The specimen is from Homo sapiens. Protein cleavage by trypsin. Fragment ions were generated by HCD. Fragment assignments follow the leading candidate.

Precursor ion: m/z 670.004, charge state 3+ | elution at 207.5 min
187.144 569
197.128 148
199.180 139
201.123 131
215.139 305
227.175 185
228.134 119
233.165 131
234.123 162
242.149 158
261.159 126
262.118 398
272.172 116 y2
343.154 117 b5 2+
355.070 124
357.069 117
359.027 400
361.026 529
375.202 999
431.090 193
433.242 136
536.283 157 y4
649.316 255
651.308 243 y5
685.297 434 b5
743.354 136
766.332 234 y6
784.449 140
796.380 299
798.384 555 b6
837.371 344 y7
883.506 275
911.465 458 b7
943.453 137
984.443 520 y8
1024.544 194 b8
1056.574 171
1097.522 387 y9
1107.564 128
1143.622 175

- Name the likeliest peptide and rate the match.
  1) [Carbamyl]-RNENQLIIFADDTYPR, confident

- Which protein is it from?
  Splicing factor 3B subunit 3 (SF3B3, Q15393), residues 1016 to 1031.

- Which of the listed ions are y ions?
  y2, y4, y5, y6, y7, y8 and y9.